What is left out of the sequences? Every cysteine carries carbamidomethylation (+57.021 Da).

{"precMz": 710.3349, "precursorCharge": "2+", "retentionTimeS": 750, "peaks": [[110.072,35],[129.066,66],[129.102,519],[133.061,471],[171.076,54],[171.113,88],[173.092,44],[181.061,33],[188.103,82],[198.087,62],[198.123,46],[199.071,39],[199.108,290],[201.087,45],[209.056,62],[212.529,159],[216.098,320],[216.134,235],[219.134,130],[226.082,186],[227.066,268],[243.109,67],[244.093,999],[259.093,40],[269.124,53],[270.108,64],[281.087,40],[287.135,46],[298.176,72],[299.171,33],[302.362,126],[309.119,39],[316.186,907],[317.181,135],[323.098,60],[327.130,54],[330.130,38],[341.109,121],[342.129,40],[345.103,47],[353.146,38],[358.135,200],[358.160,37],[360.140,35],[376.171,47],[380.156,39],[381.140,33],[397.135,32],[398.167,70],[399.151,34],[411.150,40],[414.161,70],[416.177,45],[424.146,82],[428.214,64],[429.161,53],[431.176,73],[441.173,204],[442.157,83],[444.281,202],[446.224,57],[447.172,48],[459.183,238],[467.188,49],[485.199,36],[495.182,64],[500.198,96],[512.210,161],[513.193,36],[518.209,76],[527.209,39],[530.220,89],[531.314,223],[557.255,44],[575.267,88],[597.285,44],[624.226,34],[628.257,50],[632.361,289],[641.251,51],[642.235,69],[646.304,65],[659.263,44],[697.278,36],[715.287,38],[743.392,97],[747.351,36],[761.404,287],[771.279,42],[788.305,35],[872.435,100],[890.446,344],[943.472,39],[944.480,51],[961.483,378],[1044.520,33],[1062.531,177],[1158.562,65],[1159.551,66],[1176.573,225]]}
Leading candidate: DQNTAEETSKPTV
Confidence: secure, 99%
Other candidates: n/a
Modified residues: none | Matched intensity: 70% | Measured neutral mass: 1418.655 Da | Order not fixed by the main ion series: D1-Q2, T12-V13
Fragment annotation: 171.113 int(PT-28), 173.092 int(TA), 198.123 int(SK-18), 199.108 int(PT), 201.087 int(AE), 216.098 a2, 216.134 int(SK), 219.134 y2, 226.082 b2-18, 227.066 b2-17, 243.109 int(QN), 244.093 b2, 259.093 int(EE), 269.124 int(NTA-18), 287.135 int(NTA), 298.176 y3-18, 299.171 int(TSK-18), 316.186 y3, 317.181 int(TSK), 330.130 int(AEE), 341.109 b3-17, 342.129 int(EET-18), 358.135 b3, 360.140 int(EET), 416.177 int(NTAE), 431.176 int(TAEE), 441.173 b4-18, 442.157 b4-17, 444.281 y4, 446.224 int(ETSK), 447.172 int(EETS), 459.183 b4, 512.210 b5-18, 513.193 b5-17, 530.220 b5, 531.314 y5, 632.361 y6, 641.251 b6-18, 642.235 b6-17, 659.263 b6, 743.392 y7-18, 761.404 y7, 771.279 b7-17, 788.305 b7, 872.435 y8-18, 890.446 y8, 943.472 y9-18, 961.483 y9, 1044.520 y10-18, 1062.531 y10, 1158.562 y11-18, 1159.551 y11-17, 1176.573 y11

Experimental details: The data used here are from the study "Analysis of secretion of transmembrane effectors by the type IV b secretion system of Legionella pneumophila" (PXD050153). The sample material stems from Legionella pneumophila. Digest: trypsin. Recorded with HCD fragmentation (instrument: Q Exactive).